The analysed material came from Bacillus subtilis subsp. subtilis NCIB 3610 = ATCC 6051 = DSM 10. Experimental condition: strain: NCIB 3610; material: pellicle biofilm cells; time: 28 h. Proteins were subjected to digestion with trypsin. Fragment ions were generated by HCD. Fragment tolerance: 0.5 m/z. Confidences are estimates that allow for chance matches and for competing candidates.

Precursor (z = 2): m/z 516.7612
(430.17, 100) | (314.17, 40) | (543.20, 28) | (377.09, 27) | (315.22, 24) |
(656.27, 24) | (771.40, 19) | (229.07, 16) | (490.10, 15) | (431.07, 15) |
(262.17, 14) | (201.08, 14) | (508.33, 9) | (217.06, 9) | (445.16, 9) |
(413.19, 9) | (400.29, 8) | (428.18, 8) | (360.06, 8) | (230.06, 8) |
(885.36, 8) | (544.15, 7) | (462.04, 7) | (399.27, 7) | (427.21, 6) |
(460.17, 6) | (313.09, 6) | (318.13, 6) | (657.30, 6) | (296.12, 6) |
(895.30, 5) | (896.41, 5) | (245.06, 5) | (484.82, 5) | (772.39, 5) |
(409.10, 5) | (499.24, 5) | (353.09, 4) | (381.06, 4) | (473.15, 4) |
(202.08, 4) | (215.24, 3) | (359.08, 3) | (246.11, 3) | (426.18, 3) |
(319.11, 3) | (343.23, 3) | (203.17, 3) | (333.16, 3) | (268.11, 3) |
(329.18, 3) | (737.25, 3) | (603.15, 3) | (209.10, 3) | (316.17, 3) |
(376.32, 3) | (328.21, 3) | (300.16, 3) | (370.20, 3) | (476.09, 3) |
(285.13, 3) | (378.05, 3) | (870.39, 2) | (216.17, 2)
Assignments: y2 +AR = 246.11, y3 +S = 333.16, y4 +P = 430.17, y5 +I = 543.20, y6 +L = 656.27, y7 +D = 771.40, y8 +N = 885.36, b2 +M[Oxidation]N = 262.17, b3 +D = 377.09, b4 +L = 490.10, b5 +I = 603.15, y2-NH3 = 229.07, y4-NH3 = 413.19, b2-NH3 = 245.06, b3-H2O = 359.08, b3-NH3 = 360.06, b4-NH3 = 473.15, b3 iso1 = 378.05, y4 iso1 = 431.07, y5 iso1 = 544.15, y6 iso1 = 657.30, y7 iso1 = 772.39
Putative peptide: M[Oxidation]NDLIPSAR, firm
Mass error: +0.8 ppm
Matched intensity: 55%
Bonds covered: 7 of 8
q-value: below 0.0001
Protein match: Phosphate import ATP-binding protein PstB 2 (pstB2, P46341)
Organism: Bacillus subtilis
Residues whose order the peaks leave open: A8-R9